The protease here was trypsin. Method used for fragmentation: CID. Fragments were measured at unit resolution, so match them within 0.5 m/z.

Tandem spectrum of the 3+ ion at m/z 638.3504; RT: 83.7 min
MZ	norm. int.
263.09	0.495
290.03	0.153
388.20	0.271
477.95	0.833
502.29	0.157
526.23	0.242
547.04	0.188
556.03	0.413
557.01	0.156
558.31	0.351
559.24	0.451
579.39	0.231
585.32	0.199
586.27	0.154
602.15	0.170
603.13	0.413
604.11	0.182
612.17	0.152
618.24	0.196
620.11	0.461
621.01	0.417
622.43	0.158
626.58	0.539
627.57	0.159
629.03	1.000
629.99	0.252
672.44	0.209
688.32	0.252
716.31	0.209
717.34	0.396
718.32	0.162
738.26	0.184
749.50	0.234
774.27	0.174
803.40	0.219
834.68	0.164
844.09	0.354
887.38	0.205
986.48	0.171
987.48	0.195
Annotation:
688.32,y6
803.40,y7
526.23,y9^2+
738.26,y13^2+
844.09,y15^2+
749.50,b7
556.03,b10^2+
547.04,b10-18^2+
622.43,a6
Candidates, best first:
- ILPNIVVLTFDPDSDVR, probability 90%
Modifications: none | Molecular formula: C87H141N21O27 | Explained intensity: 19% | Backbone bonds with an ion: 6 of 16 | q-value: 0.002 | Observed mass: 1912.029 Da | Residues whose order the peaks leave open: P3-N4, I5-V7, T9-F10, P12-R17